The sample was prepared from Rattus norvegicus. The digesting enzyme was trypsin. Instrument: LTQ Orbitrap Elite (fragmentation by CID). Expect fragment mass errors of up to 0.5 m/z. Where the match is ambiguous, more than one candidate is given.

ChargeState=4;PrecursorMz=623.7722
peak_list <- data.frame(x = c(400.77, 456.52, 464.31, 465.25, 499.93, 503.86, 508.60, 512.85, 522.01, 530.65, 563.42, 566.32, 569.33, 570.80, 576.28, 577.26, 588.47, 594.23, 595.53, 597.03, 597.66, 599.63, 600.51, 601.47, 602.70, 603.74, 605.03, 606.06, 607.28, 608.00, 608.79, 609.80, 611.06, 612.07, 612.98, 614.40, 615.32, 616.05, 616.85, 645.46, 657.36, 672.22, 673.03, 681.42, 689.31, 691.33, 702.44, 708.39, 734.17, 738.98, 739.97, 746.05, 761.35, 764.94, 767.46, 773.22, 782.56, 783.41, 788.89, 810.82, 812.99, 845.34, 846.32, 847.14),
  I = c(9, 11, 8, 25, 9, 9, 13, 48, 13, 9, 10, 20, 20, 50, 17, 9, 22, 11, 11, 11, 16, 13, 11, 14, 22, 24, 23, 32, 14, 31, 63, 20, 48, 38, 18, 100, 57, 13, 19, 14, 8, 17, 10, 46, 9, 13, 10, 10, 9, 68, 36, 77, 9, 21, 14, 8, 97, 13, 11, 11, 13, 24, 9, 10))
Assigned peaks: {"576.28": "y5", "691.33": "y6 +D", "616.85": "y11++", "681.42": "y12++ +E", "738.98": "y13++ +D", "782.56": "y14++ +S", "847.14": "y15++ +E", "746.05": "y20+++"}
Shortlist:
- (cam)-AENKGENESDEGDKIQDGENEK [35%]
- AENKGE(cam)NESDEGDKIQDGENEK [15%]
- AE(cam)NKGENESDEGDKIQDGENEK [15%]
- AENKGENE(cam)SDEGDKIQDGENEK [5%]
- none of these [30%]
Positional isomers that this scan does not fully resolve.
Precursor neutral mass: 2491.060 Da